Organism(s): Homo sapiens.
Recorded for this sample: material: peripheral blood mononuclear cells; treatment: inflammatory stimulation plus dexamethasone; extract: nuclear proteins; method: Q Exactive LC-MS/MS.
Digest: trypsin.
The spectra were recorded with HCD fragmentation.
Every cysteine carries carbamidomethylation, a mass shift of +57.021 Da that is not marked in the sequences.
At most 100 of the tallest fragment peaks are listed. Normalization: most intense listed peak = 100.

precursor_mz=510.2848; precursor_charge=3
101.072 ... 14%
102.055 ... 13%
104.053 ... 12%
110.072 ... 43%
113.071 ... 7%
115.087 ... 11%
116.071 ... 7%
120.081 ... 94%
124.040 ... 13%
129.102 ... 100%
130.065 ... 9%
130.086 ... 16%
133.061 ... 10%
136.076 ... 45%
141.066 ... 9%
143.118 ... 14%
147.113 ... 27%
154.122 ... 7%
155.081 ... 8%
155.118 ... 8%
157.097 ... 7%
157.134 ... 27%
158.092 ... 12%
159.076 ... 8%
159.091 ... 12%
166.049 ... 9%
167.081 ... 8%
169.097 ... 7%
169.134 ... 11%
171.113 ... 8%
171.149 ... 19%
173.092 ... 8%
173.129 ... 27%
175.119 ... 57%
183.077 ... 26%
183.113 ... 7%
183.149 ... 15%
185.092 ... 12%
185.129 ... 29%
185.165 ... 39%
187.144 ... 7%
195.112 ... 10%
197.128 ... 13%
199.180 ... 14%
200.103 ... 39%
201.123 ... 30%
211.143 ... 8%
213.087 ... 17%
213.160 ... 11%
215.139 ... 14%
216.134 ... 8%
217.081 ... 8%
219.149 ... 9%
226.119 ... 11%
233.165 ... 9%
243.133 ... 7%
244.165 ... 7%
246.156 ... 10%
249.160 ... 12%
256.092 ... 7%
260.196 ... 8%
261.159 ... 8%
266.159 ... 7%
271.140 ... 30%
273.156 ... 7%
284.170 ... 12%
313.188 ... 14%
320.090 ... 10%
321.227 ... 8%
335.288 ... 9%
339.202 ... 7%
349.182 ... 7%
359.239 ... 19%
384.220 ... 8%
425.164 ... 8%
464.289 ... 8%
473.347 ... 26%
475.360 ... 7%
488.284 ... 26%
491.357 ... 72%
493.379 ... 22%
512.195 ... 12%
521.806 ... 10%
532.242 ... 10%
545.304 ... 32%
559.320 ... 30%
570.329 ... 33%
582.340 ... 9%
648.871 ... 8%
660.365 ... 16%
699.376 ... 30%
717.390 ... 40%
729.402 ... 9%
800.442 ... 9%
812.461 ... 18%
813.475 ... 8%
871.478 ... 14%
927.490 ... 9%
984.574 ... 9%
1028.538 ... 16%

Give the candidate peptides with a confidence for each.
1) AQALVTDLGTAELAR (99%)

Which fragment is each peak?
101.072 (immonium Q), 102.055 (immonium E), 158.092 (y(1)-NH3+), 175.119 (y(1)+), 183.077 (b(2)-NH3+), 200.103 (b(2)+), 246.156 (y(2)+), 271.140 (b(3)+), 313.188 (internal QAL), 359.239 (y(3)+), 384.220 (b(4)+), 488.284 (y(4)+), 559.320 (y(5)+), 660.365 (y(6)+), 717.390 (y(7)+), 729.402 (y(14)++), 927.490 (y(9)-H2O+), 1028.538 (y(10)-H2O+)

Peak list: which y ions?
y1, y2, y3, y4, y5, y6, y7 and y14.